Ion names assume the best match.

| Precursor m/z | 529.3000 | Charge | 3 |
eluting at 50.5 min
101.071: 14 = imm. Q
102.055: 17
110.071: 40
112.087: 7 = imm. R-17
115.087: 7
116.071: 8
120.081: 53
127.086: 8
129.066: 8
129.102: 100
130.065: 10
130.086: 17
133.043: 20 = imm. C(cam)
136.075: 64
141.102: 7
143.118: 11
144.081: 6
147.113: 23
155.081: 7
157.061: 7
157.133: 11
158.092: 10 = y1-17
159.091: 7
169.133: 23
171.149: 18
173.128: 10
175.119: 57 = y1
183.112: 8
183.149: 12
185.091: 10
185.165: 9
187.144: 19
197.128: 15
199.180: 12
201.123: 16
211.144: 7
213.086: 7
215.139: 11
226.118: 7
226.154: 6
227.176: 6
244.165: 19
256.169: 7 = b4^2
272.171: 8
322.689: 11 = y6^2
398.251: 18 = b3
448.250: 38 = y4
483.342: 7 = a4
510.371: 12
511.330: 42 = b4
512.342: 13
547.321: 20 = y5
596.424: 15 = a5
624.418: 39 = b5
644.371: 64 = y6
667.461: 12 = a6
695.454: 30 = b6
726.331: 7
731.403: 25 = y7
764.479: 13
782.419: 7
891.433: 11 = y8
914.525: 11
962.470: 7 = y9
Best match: RQILIAC(+57.02)SPVSSVR - 99%
Chemical formula: C67H120N22O20S; Error: +0.7 ppm; Backbone bonds with an ion: 9 of 13; Species: Homo sapiens; Observed mass: 1584.878 Da; Residues whose order the peaks leave open: R1-I3, S11-V13

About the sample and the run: Material from Homo sapiens was analysed. The sample: material: peripheral blood mononuclear cells; treatment: inflammatory stimulation; extract: nuclear proteins; method: Q Exactive LC-MS/MS. Enzymatic digestion was performed using trypsin. The peptide ions were fragmented by HCD.